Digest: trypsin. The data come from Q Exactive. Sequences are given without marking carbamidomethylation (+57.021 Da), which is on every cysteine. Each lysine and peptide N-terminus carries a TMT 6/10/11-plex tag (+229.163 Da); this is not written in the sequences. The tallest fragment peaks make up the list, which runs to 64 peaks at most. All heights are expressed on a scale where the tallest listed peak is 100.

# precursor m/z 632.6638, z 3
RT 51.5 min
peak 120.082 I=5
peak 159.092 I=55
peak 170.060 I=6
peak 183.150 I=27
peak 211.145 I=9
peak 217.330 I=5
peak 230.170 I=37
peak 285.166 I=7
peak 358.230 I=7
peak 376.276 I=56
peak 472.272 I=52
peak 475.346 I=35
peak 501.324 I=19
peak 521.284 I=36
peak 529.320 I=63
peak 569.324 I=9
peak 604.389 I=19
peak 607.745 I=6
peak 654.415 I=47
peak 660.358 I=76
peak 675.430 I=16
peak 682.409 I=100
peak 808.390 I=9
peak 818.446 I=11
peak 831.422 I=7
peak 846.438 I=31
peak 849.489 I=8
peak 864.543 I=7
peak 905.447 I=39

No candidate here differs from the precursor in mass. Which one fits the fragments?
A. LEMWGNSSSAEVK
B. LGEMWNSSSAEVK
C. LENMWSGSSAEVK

Answer: B
b and y ions that find a matching peak: 6 for A, 8 for B and 5 for C.

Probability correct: 0.99
Peaks accounted for: 660.36 (b4), 529.32 (b3), 376.28 (y1), 159.09 (immonium W), 230.17 (cleaved tag), 475.35 (y2), 846.44 (b5), 604.39 (y3), 501.32 (a3), 675.43 (y4), 818.45 (a5), 849.49 (y6)
Further peaks fit a co-eluting peptide: QGGPIPIVPTADFQAR (3+, m/z 632.69): 472.27 (b3), 521.28 (y4), 569.32 (b4), 682.41 (b5), 905.45 (y8)